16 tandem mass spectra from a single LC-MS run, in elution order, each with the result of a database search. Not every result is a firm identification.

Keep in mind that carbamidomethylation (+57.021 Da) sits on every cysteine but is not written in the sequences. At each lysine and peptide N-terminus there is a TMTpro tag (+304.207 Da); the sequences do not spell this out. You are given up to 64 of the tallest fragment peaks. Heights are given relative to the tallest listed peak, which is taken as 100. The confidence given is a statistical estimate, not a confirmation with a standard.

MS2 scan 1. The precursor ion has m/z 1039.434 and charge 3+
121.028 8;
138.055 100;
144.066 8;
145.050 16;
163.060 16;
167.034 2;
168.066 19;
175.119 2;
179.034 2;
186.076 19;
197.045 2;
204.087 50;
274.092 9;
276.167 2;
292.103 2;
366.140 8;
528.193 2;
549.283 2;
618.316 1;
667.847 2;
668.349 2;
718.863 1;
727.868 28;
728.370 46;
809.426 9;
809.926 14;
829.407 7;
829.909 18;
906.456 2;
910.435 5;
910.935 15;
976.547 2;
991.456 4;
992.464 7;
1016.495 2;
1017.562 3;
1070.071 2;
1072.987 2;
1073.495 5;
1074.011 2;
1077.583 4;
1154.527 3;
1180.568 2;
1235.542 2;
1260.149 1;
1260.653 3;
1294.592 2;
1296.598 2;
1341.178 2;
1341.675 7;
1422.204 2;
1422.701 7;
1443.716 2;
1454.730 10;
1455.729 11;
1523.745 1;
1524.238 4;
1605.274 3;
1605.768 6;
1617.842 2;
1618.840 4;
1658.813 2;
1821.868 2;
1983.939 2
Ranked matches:
- EDALNETR carrying about 1865 Da of N-glycan of unsettled composition (confidence 90%)
Peaks accounted for:
138.055  oxonium HexNAc fragment
144.066  oxonium HexNAc fragment
168.066  oxonium HexNAc-2H2O
175.119  y1
186.076  oxonium HexNAc-H2O
204.087  oxonium HexNAc
276.167  y2
366.140  oxonium HexHexNAc
528.193  oxonium Hex2HexNAc
549.283  b2
727.868  Y1^2
728.370  Y1^2+i
829.407  Y2^2
910.435  Y3^2
991.456  Y4^2
1454.730  Y1
1455.729  Y1+i

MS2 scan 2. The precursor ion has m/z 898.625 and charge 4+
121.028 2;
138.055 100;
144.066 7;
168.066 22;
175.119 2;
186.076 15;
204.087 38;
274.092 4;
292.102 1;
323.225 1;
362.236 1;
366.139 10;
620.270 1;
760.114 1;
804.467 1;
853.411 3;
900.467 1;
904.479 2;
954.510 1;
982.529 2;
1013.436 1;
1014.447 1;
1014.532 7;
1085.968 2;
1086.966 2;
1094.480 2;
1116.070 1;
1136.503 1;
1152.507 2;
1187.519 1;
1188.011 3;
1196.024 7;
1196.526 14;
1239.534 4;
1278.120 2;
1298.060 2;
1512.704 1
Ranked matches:
- GPNCSEPECPGNCHLR, glycosylated (about 1404 Da of glycan, composition uncertain) (confidence 90%)
Peaks accounted for:
138.055  oxonium HexNAc fragment
144.066  oxonium HexNAc fragment
168.066  oxonium HexNAc-2H2O
175.119  y1
186.076  oxonium HexNAc-H2O
204.087  oxonium HexNAc
362.236  b1
366.139  oxonium HexHexNAc
620.270  y10^2
853.411  y7
1013.436  y8
1014.447  y8+i
1094.480  Y0^2
1196.024  Y1^2
1196.526  Y1^2+i
1239.534  y10

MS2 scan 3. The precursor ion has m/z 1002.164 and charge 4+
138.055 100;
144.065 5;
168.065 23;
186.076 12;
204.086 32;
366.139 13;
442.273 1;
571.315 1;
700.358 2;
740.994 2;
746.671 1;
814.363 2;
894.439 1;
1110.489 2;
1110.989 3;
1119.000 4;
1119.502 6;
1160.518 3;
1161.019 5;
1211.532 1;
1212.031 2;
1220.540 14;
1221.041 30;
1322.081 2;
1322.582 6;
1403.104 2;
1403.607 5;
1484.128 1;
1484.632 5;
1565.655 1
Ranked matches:
- HEEGHMLNCTCFGQGR with an N-glycan of about 1769 Da, composition not settled (confidence 90%)
Peaks accounted for:
138.055  oxonium HexNAc fragment
144.065  oxonium HexNAc fragment
168.065  oxonium HexNAc-2H2O
186.076  oxonium HexNAc-H2O
204.086  oxonium HexNAc
366.139  oxonium HexHexNAc
442.273  b1
571.315  b2
700.358  b3
894.439  b5
1119.000  Y0^2
1119.502  Y0^2+i
1220.540  Y1^2
1221.041  Y1^2+i
1322.081  Y2^2
1403.104  Y3^2
1403.607  Y3^2+i
1484.128  Y4^2
1484.632  Y4^2+i

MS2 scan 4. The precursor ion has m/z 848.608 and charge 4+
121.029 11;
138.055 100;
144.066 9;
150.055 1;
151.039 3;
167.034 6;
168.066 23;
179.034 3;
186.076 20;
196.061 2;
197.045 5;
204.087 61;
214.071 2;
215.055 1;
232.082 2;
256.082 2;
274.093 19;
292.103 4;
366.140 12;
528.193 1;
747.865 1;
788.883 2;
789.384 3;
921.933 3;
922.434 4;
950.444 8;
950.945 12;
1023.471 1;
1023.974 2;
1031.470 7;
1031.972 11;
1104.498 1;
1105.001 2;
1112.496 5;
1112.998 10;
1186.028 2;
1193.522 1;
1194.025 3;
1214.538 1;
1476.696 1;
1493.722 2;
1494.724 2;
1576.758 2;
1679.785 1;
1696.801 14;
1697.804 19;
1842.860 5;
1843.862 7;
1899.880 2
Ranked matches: no confident match

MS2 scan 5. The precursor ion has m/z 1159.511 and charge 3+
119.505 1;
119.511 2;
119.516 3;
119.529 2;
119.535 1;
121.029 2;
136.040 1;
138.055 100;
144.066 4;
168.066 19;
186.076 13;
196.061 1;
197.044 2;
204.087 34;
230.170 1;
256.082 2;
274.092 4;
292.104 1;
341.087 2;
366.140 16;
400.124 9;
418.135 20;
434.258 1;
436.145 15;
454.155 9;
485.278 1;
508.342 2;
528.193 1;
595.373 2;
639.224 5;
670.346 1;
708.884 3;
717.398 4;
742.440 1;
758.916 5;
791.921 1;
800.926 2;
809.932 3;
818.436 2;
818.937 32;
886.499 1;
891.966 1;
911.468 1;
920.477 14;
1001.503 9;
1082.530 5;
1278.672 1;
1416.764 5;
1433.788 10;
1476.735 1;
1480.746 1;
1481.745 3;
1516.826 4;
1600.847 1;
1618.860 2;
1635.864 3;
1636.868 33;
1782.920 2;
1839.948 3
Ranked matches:
- ENGSFSGK with an N-glycan of about 2043 Da, composition not settled (confidence 90%)
Peaks accounted for:
138.055  oxonium HexNAc fragment
144.066  oxonium HexNAc fragment
168.066  oxonium HexNAc-2H2O
186.076  oxonium HexNAc-H2O
204.087  oxonium HexNAc
274.092  oxonium NeuAc-H2O
292.104  oxonium NeuAc
366.140  oxonium HexHexNAc
434.258  b1
508.342  y2
528.193  oxonium Hex2HexNAc
595.373  y3
717.398  Y0^2
742.440  y4
818.937  Y1^2
886.499  y6
920.477  Y2^2
1001.503  Y3^2
1082.530  Y4^2
1433.788  Y0
1636.868  Y1
1839.948  Y2

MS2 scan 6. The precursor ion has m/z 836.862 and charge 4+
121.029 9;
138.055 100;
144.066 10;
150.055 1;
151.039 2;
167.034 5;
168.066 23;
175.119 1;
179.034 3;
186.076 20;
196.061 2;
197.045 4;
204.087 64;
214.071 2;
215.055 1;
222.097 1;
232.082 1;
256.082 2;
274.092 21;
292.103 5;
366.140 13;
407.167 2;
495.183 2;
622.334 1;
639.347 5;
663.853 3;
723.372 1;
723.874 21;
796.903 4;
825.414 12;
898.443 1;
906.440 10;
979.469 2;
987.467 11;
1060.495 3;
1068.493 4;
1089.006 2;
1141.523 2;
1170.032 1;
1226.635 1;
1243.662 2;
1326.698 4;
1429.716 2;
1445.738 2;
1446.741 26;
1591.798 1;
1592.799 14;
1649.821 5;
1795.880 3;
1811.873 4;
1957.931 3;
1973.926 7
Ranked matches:
- AN[Glycan:HexNAc5Hex4Fuc1NeuAc1]DTSYIR (confidence 90%)
Theoretical neutral mass: 3343.4144 Da; Bonds covered: 2 of 7
Peaks accounted for:
138.055  oxonium HexNAc fragment
144.066  oxonium HexNAc fragment
168.066  oxonium HexNAc-2H2O
175.119  y1
186.076  oxonium HexNAc-H2O
204.087  oxonium HexNAc
274.092  oxonium NeuAc-H2O
292.103  oxonium NeuAc
366.140  oxonium HexHexNAc
622.334  Y0^2
639.347  y5
723.874  Y1^2
796.903  Y1+Fuc^2
825.414  Y2^2
898.443  Y2+Fuc^2
906.440  Y3^2
987.467  Y4^2
1068.493  Y5^2
1243.662  Y0
1446.741  Y1
1592.799  Y1+Fuc
1649.821  Y2
1795.880  Y2+Fuc
1811.873  Y3
1973.926  Y4

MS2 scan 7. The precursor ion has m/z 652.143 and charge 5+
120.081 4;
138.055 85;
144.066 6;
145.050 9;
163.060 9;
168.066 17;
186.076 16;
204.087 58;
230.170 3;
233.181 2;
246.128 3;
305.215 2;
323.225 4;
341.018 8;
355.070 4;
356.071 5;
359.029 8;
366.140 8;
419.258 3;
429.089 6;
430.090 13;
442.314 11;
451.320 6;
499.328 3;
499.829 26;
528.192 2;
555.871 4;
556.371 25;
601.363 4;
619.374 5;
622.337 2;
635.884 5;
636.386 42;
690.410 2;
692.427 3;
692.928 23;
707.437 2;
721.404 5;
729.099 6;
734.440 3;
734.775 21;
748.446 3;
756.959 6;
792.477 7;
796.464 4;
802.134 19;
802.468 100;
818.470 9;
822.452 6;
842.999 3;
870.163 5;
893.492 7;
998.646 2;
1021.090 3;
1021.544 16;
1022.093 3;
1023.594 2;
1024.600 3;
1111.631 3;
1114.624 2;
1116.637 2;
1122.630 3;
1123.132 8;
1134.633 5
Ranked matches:
- N[Glycan:HexNAc2Hex4]VTAQICIDKK (confidence 90%)
Theoretical neutral mass: 3255.6724 Da; Bonds covered: 10 of 10
Peaks accounted for:
138.055  oxonium HexNAc fragment
144.066  oxonium HexNAc fragment
168.066  oxonium HexNAc-2H2O
186.076  oxonium HexNAc-H2O
204.087  oxonium HexNAc
305.215  whole tag
366.140  oxonium HexHexNAc
419.258  b1
442.314  y2^2
451.320  y1
499.829  y3^2
528.192  oxonium Hex2HexNAc
556.371  y4^2
601.363  b3-18
619.374  b3
636.386  y5^2
690.410  b4
692.928  y6^2
734.775  Y0^3
748.446  y7-17^2
756.959  y7^2
792.477  y8^2
802.468  Y1^3
818.470  b5
842.999  y9^2
870.163  Y2^3
998.646  y3

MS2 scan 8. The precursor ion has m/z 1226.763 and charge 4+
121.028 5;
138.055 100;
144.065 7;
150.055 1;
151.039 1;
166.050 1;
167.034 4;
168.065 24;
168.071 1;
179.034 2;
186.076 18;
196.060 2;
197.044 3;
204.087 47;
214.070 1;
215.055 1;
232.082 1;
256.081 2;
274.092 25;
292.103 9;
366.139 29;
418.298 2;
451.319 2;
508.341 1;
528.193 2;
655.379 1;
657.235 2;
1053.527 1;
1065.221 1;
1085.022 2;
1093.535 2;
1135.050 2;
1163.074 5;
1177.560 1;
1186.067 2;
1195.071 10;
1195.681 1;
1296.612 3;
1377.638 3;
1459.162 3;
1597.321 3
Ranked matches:
- ISEENETTCYM[Oxidation]GK, glycosylated (about 2718 Da of glycan, composition uncertain) (confidence 90%)
Peaks accounted for:
138.055  oxonium HexNAc fragment
144.065  oxonium HexNAc fragment
168.065  oxonium HexNAc-2H2O
186.076  oxonium HexNAc-H2O
204.087  oxonium HexNAc
366.139  oxonium HexHexNAc
418.298  b1
451.319  y1
508.341  y2
528.193  oxonium Hex2HexNAc
655.379  y3
1093.535  Y0^2
1195.071  Y1^2
1296.612  Y2^2
1377.638  Y3^2

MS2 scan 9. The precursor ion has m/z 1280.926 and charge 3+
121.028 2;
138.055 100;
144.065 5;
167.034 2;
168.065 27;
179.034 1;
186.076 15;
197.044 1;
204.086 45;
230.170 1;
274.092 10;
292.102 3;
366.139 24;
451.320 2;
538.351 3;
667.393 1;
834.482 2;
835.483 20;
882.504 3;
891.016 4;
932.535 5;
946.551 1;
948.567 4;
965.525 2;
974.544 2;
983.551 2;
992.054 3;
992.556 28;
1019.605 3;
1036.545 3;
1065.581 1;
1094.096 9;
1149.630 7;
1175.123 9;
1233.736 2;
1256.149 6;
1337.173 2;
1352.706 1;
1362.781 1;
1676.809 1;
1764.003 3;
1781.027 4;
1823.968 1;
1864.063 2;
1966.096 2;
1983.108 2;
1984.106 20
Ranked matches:
- N[Glycan:HexNAc4Hex5Fuc1NeuAc1]ETLALPAESK (confidence 90%)
Theoretical neutral mass: 3839.7577 Da; Bonds covered: 8 of 10
Peaks accounted for:
138.055  oxonium HexNAc fragment
144.065  oxonium HexNAc fragment
168.065  oxonium HexNAc-2H2O
186.076  oxonium HexNAc-H2O
204.086  oxonium HexNAc
274.092  oxonium NeuAc-H2O
292.102  oxonium NeuAc
366.139  oxonium HexHexNAc
451.320  y1
538.351  y2
667.393  y3
835.483  y5
891.016  Y0^2
946.551  b6
948.567  y6
992.556  Y1^2
1019.605  y7
1065.581  Y1+Fuc^2
1094.096  Y2^2
1175.123  Y3^2
1233.736  y9
1256.149  Y4^2
1337.173  Y5^2
1362.781  y10
1781.027  Y0
1984.106  Y1

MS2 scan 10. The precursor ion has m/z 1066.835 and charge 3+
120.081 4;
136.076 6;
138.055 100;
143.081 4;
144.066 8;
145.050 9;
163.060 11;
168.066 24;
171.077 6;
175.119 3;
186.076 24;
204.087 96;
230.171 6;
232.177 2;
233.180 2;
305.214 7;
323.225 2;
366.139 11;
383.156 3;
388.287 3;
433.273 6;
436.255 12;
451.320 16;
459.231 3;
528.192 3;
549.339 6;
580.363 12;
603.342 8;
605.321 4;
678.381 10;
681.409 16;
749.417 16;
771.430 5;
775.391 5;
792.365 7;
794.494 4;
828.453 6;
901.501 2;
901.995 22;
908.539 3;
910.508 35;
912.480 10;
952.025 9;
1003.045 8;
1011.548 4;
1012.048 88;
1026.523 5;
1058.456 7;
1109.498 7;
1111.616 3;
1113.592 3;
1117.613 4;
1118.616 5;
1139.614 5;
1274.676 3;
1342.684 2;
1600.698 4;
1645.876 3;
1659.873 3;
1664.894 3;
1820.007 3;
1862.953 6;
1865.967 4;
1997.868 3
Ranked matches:
- MLEAYN[Glycan:HexNAc2Hex6]LTEK (confidence 90%)
Theoretical neutral mass: 3197.4804 Da; Bonds covered: 9 of 9
Peaks accounted for:
136.076  Y immonium
138.055  oxonium HexNAc fragment
144.066  oxonium HexNAc fragment
168.066  oxonium HexNAc-2H2O
186.076  oxonium HexNAc-H2O
204.087  oxonium HexNAc
305.214  whole tag
366.139  oxonium HexHexNAc
436.255  b1
451.320  y1
528.192  oxonium Hex2HexNAc
549.339  b2
580.363  y2
678.381  b3
681.409  y3
749.417  b4
794.494  y4
908.539  y5
910.508  Y0^2
912.480  b5
1012.048  Y1^2
1026.523  b6
1111.616  a7
1113.592  Y2^2
1139.614  b7
1820.007  Y0

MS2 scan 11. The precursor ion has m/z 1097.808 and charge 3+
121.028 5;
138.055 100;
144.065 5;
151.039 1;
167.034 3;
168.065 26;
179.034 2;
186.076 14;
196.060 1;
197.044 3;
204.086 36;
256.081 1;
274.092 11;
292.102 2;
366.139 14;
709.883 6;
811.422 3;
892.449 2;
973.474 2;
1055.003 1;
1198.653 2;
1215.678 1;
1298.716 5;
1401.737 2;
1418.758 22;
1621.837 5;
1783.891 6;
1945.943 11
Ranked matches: no peptide assigned

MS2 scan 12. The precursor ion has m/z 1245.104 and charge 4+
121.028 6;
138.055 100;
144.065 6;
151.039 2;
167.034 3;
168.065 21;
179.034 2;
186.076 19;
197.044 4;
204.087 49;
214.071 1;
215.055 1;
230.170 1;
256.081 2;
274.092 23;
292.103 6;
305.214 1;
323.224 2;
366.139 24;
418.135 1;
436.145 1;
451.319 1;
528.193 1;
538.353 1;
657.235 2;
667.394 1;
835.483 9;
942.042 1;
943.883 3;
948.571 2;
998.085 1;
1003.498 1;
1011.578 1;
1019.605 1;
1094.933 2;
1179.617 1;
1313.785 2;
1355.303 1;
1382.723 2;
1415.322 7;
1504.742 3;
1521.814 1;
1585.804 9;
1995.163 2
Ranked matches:
- TQLAKNETLALPAESK with an N-glycan of about 2351 Da, composition not settled (confidence 90%)
Peaks accounted for:
138.055  oxonium HexNAc fragment
144.065  oxonium HexNAc fragment
168.065  oxonium HexNAc-2H2O
186.076  oxonium HexNAc-H2O
204.087  oxonium HexNAc
305.214  whole tag
366.139  oxonium HexHexNAc
451.319  y1
528.193  oxonium Hex2HexNAc
538.353  y2
667.394  y3
835.483  y5
943.883  Y1^3
948.571  y6
1011.578  Y2^3
1019.605  y7
1313.785  Y0^2
1415.322  Y1^2

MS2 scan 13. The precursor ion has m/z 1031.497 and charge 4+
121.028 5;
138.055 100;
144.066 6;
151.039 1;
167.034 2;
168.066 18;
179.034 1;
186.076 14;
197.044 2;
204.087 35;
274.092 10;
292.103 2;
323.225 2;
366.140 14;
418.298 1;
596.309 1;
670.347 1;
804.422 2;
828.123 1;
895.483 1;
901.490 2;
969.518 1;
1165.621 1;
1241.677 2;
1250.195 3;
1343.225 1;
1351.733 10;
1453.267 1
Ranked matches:
- LGSFEGLVNLTFIHLQHNR plus an N-glycan near 1623 Da; its composition is open, taking the precursor as the M+1 isotope peak (confidence 90%)
Peaks accounted for:
138.055  oxonium HexNAc fragment
144.066  oxonium HexNAc fragment
168.066  oxonium HexNAc-2H2O
186.076  oxonium HexNAc-H2O
204.087  oxonium HexNAc
366.140  oxonium HexHexNAc
418.298  b1
804.422  y6
895.483  b6
901.490  Y1^3
969.518  y16^2
1165.621  y9
1250.195  Y0^2
1351.733  Y1^2
1453.267  Y2^2

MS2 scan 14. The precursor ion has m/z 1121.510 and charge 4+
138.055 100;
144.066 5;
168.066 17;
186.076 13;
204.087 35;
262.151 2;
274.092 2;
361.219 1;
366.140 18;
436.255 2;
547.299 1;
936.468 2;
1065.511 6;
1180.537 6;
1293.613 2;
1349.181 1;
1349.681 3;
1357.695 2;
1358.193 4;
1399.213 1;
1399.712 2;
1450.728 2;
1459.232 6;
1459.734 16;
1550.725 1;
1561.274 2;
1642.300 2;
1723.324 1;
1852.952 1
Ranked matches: no confident match

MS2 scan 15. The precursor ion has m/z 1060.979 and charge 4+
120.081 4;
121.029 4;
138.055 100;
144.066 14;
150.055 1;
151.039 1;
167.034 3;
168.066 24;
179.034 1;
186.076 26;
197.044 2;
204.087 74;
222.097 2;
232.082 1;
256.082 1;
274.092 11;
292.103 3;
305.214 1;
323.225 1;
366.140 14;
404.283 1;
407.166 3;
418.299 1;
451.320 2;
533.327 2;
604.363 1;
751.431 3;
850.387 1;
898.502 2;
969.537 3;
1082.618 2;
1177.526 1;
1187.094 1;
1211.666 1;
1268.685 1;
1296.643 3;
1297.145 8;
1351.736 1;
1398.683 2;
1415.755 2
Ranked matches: no peptide assigned

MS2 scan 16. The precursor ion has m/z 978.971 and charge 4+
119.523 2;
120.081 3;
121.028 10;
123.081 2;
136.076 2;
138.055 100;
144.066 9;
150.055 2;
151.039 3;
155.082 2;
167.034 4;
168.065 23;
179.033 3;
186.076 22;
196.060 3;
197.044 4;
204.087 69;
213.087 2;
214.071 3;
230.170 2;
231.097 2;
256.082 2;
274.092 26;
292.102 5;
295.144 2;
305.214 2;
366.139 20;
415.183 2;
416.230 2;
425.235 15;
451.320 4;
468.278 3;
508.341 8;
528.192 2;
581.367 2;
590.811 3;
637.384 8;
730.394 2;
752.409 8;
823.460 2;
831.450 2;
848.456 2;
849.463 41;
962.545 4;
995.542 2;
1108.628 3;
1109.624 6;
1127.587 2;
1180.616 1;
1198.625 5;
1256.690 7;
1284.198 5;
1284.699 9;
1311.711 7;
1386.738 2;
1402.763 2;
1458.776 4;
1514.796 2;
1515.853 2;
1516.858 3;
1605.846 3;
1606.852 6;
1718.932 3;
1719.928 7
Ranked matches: no confident match

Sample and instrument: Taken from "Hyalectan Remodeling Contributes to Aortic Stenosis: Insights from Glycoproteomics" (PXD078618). Material from Homo sapiens was analysed. Guanidine HCl extracts of valve leaflets; reduction, alkylation, trypsin/LysC digestion, C18 cleanup, TMTpro 16plex labelling, HILIC-Z glycopeptide enrichment into 16 fractions; nanoLC C18 on Orbitrap Ascend with HCD-alt-EThcD. Experimental condition: material: aortic valve leaflet; extract: guanidine HCl extract, glycopeptide enriched (HILIC-Z); multiplexed groups: control valve, noncalcified and calcified regions of diseased valve, pooled reference. The proteins underwent trypsin digestion. Instrument = Orbitrap Ascend; fragmentation = HCD.